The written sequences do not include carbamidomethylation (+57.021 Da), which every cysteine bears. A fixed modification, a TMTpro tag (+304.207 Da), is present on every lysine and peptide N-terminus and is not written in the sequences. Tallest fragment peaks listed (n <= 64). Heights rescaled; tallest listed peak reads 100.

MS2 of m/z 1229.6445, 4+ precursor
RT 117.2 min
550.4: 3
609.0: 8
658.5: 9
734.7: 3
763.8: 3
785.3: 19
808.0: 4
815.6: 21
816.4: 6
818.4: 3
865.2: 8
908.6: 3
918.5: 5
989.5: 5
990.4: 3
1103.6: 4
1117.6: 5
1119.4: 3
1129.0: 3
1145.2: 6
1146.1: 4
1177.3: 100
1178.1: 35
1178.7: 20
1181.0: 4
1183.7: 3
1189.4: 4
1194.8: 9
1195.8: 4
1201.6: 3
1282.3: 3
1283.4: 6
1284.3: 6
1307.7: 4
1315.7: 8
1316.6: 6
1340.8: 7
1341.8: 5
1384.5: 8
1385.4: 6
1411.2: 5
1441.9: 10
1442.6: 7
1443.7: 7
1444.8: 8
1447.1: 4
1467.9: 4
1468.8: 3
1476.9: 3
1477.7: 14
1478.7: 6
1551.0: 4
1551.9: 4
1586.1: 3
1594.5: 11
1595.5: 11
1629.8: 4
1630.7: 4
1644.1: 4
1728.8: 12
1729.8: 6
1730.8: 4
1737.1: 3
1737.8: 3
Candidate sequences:
* GSTPEAAAQVVQWVSFADSDIVPPASTWVFPTLGIM(ox)HHNK	90%
Elemental formula: C212[13C]14H342N52[15N]4O64S; Theoretical neutral mass: 4914.5300 Da; Intensity explained: 53%; Bond coverage: 16 of 39; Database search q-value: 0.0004; Species: Homo sapiens; Order not fixed by the main ion series: G1-A7, D18-S19, I21-V22, P23-V29, P31-K40
Assignments:
609.0	b10^2+
658.5	b11^2+
808.0	y11^2+
815.6	b13^2+
865.2	b14^2+
918.5	b7
989.5	b8
990.4	b8 isotope
1117.6	b9
1177.3	y18^2+
1283.4	y20^2+
1315.7	b11
1316.6	b11 isotope
1340.8	y21^2+
1441.9	y23^2+
1467.9	y10
1468.8	y10 isotope
1477.7	y24^2+
1551.0	y25^2+
1594.5	y26^2+
1629.8	b13
1630.7	b13 isotope
1728.8	b14
1729.8	b14 isotope
1737.1	y28^2+

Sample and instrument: Source organism: Homo sapiens. Recorded for this sample: material: retina (macular punch inferior to fovea); mixed in multiplex: post-mortem interval 12 h and 18 h, 7 donors; fraction: high pH fraction 34% acetonitrile. The proteins were cleaved with trypsin. Instrument: Orbitrap Eclipse, CID. Expect fragment mass errors of up to 0.5 m/z.